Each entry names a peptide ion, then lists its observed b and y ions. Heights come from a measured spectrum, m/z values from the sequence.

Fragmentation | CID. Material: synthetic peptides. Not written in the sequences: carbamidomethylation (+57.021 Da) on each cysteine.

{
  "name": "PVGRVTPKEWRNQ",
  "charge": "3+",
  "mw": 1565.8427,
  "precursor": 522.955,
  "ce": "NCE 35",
  "mz_values": [197.128,254.150,261.119,305.687,354.214,366.675,410.251,417.220,418.261,430.722,479.249,482.782,509.319,529.773,575.822,579.307,603.300,610.367,653.873,657.357,685.868,707.420,710.894,732.342,735.402,835.515,860.437,957.490],
  "intensity_values": [7,1,2,10,7,2,10,9,43,6,38,31,21,1,4,1,64,33,10,2,100,2,51,61,60,14,5,6],
  "annotation": ["b2+","b3+","y2+","b6++","b7++","y5++","b4+","y3+","b8++","y6++","y7++","b9++","b5+","y8++","b10++","y9++","y4+","b6+","b11++","y10++","y11++","b7+","b12++","y5+","y12++","b8+","y6+","y7+"]
}

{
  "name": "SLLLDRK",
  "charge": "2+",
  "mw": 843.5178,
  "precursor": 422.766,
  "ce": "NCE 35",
  "mz_values": [147.113,201.123,266.166,303.214,314.207,322.708,349.713,379.250,418.241,427.292,531.325,542.318,644.409,698.420],
  "intensity_values": [7,56,3,81,40,94,3,12,11,2,89,26,100,10],
  "annotation": ["y1+","b2+","y4++","y2+","b3+","y5++","b6++","y6++","y3+","b4+","y4+","b5+","y5+","b6+"]
}

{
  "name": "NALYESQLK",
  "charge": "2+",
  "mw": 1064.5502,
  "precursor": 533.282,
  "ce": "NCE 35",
  "mz_values": [186.087,260.197,299.171,302.669,384.200,388.255,440.742,462.235,475.287,476.261,591.277,604.330,678.309,767.393,806.368,880.477,919.452,951.515],
  "intensity_values": [12,7,41,1,1,4,5,17,18,10,5,30,4,100,4,44,12,1],
  "annotation": ["b2+","y2+","b3+","y5++","y6++","y3+","y7++","b4+","y4+","y8++","b5+","y5+","b6+","y6+","b7+","y7+","b8+","y8+"]
}

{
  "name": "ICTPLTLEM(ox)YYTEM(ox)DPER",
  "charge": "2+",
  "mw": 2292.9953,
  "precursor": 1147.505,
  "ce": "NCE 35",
  "mz_values": [375.170,401.214,472.222,516.241,585.307,610.250,663.277,683.768,686.354,748.289,792.319,799.438,804.831,855.355,893.367,911.897,928.481,960.424,1010.948,1056.430,1075.516,1090.963,1219.494,1238.580,1366.529,1401.643,1495.572,1502.691,1608.656,1631.733,1709.703,1778.769,1893.796,1919.840],
  "intensity_values": [3,26,2,10,5,2,14,2,4,1,20,13,3,5,52,3,18,100,59,35,8,2,19,11,25,16,39,3,21,9,17,4,14,10],
  "annotation": ["b3+","y3+","b4+","y4+","b5+","y9++","y5+","y10++","b6+","y11++","y6+","b7+","y12++","y13++","y7+","y14++","b8+","y15++","y16++","y8+","b9+","y17++","y9+","b10+","y10+","b11+","y11+","b12+","y12+","b13+","y13+","b14+","b15+","y15+"]
}

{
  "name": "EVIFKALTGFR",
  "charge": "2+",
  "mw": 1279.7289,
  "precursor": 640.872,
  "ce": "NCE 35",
  "mz_values": [229.118,322.187,342.202,379.209,396.740,401.247,451.771,470.274,480.257,489.271,526.816,553.816,576.350,593.341,617.366,664.378,688.403,792.473,801.487,902.535,939.541,1052.625],
  "intensity_values": [14,4,14,12,16,4,8,24,24,10,80,8,36,42,8,100,14,52,10,6,52,18],
  "annotation": ["b2+","y2+","b3+","y3+","y7++","b7++","b8++","y8++","y4+","b4+","y9++","b10++","y10++","y5+","b5+","y6+","b6+","y7+","b7+","b8+","y8+","y9+"]
}

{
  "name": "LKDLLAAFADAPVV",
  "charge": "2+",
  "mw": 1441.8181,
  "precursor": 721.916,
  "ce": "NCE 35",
  "mz_values": [217.155,242.186,314.207,357.213,385.245,470.297,500.271,529.798,565.316,571.309,583.381,613.843,654.419,663.377,665.374,725.456,789.414,860.451,872.524,943.561,973.535,1058.588,1086.619,1129.625,1201.646,1226.678,1325.746],
  "intensity_values": [1,2,78,5,22,11,9,2,4,37,43,16,88,49,2,6,35,27,97,31,10,33,1,100,2,1,3],
  "annotation": ["y2+","b2+","y3+","b3+","y4+","b4+","y5+","b10++","b11++","y6+","b5+","b12++","b6+","b13++","y13++","b7+","y8+","y9+","b8+","b9+","y10+","b10+","y11+","b11+","y12+","b12+","b13+"]
}

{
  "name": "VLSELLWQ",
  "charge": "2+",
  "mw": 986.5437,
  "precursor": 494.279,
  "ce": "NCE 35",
  "mz_values": [147.076,213.160,300.192,333.156,429.234,446.240,542.318,559.324,655.403,775.398,841.482],
  "intensity_values": [4,3,2,100,8,30,26,7,98,4,23],
  "annotation": ["y1+","b2+","b3+","y2+","b4+","y3+","b5+","y4+","b6+","y6+","b7+"]
}

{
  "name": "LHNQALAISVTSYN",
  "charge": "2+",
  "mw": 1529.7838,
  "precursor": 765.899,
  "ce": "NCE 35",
  "mz_values": [251.150,296.124,365.193,374.709,383.156,431.251,474.767,484.204,493.252,524.301,564.289,574.825,583.272,618.341,670.304,677.373,699.872,709.357,748.410,854.425,861.494,948.526,967.509,1038.547,1047.595,1148.642,1235.674,1398.738],
  "intensity_values": [3,17,2,2,9,4,3,26,3,6,2,10,18,5,27,28,100,19,88,12,52,22,2,2,37,34,11,2],
  "annotation": ["b2+","y2+","b3+","b7++","y3+","b8++","b9++","y4+","b4+","b10++","b5+","b11++","y5+","b12++","y6+","b6+","b13++","y13++","b7+","y8+","b8+","b9+","y9+","y10+","b10+","b11+","b12+","b13+"]
}

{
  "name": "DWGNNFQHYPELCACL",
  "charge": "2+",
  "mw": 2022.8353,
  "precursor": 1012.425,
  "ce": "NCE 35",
  "mz_values": [292.133,363.170,473.178,523.200,587.221,636.284,694.786,719.318,734.289,751.328,765.327,776.340,831.344,833.361,861.872,862.380,866.862,946.878,954.911,999.407,1025.443,1162.502,1259.523,1290.561,1388.565,1437.629,1501.650,1551.672,1661.680,1732.717],
  "intensity_values": [9,9,3,35,6,21,6,3,9,12,9,3,15,12,32,91,29,100,29,12,12,82,6,9,38,15,88,9,35,47],
  "annotation": ["y2+","y3+","b4+","y4+","b5+","y5+","b11++","y11++","b6+","b12++","y6+","y12++","b13++","y13++","y14++","y7+","b14++","b15++","y15++","b8+","y8+","y9+","b10+","y10+","b11+","y11+","b12+","y12+","b13+","b14+"]
}

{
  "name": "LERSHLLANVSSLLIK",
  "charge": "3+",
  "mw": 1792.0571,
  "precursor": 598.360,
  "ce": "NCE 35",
  "mz_values": [243.134,243.686,260.197,312.167,368.709,373.281,399.235,425.251,437.274,460.769,472.792,486.365,517.791,529.334,567.325,573.397,585.876,610.841,623.326,654.357,660.429,697.922,710.899,736.410,759.497,767.441,775.972,823.983,840.494,849.494,873.540,920.531,944.578,1057.662],
  "intensity_values": [5,2,7,12,80,5,4,79,2,64,2,7,100,14,54,23,16,11,41,11,100,5,11,32,34,39,14,16,5,7,61,7,61,14],
  "annotation": ["b2+","y4++","y2+","b5++","b6++","y3+","b3+","b7++","y8++","b8++","y9++","y4+","b9++","y10++","b10++","y5+","y11++","b11++","b5+","b12++","y6+","y13++","b13++","b6+","y7+","b14++","y14++","b15++","y15++","b7+","y8+","b8+","y9+","y10+"]
}

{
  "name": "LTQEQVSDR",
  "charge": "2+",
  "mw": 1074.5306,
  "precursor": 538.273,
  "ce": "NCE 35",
  "mz_values": [175.119,215.139,290.146,343.198,377.178,431.207,472.240,476.246,481.731,600.299,604.305,699.367,733.348,786.399,861.406,901.426,962.454],
  "intensity_values": [7,16,15,7,90,100,23,51,48,18,46,33,74,7,77,7,8],
  "annotation": ["y1+","b2+","y2+","b3+","y3+","y7++","b4+","y4+","y8++","b5+","y5+","b6+","y6+","b7+","y7+","b8+","y8+"]
}

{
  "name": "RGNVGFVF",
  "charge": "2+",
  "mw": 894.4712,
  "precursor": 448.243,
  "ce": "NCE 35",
  "mz_values": [166.086,265.155,316.169,365.703,412.223,427.241,469.245,484.263,631.331,730.399],
  "intensity_values": [37,18,3,47,1,4,2,2,36,100],
  "annotation": ["y1+","y2+","b6++","b7++","y3+","b4+","y4+","b5+","b6+","b7+"]
}

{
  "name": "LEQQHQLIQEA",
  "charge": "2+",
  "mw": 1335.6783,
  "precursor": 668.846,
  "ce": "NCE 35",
  "mz_values": [219.098,243.134,347.156,371.193,439.230,460.240,483.754,495.772,499.251,547.783,559.801,573.324,612.304,624.323,636.310,701.383,764.369,838.442,877.453,990.537,1094.559,1118.595],
  "intensity_values": [9,2,24,12,6,13,5,11,4,9,67,9,7,82,17,2,7,5,40,100,2,39],
  "annotation": ["y2+","b2+","y3+","b3+","b7++","y4+","y8++","b8++","b4+","y9++","b9++","y5+","y10++","b10++","b5+","y6+","b6+","y7+","b7+","b8+","y9+","b9+"]
}

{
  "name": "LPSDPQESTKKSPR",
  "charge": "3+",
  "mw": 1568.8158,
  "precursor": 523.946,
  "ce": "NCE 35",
  "mz_values": [211.144,359.204,402.240,413.203,579.317,636.831,680.347,728.873],
  "intensity_values": [7,2,7,12,47,9,100,58],
  "annotation": ["b2+","y3+","y7++","b4+","y10++","y11++","y12++","y13++"]
}